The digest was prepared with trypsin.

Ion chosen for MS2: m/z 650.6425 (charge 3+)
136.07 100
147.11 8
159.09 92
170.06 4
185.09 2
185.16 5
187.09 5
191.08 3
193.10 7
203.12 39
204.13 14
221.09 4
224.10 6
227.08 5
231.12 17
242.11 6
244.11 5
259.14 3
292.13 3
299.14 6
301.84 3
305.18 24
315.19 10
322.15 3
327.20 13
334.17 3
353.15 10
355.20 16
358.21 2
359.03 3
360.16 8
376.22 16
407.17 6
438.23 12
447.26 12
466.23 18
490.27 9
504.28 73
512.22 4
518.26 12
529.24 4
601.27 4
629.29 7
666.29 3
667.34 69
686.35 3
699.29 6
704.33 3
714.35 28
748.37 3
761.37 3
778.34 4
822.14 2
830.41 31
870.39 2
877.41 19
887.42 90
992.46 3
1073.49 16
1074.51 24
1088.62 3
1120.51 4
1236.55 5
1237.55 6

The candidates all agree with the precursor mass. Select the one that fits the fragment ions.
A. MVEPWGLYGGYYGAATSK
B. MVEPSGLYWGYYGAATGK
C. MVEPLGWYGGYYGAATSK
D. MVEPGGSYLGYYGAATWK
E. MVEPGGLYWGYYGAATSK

The answer is B. The matched b and y ions number 3 for A, 17 for B, 3 for C, 3 for D and 3 for E.

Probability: 99%
Explained peaks: 147.11 (y1), 159.09 (imm. W), 185.09 (internal-PS), 193.10 (internal-GY-CO), 203.12 (a2), 204.13 (y2), 221.09 (internal-GY), 224.10 (internal-PSG-H2O), 231.12 (b2), 242.11 (internal-PSG), 244.11 (internal-WG), 292.13 (internal-YGA), 305.18 (y3), 334.17 (y7++), 355.20 (internal-PSGL), 358.21 (y4-H2O), 360.16 (b3), 376.22 (y4), 407.17 (internal-YWG), 447.26 (y5), 504.28 (y6), 518.26 (internal-PSGLY), 601.27 (b6), 667.34 (y7), 686.35 (a7), 704.33 (internal-PSGLYW), 714.35 (b7), 830.41 (y8), 877.41 (b8), 887.42 (y9), 1073.49 (y10), 1120.51 (b10)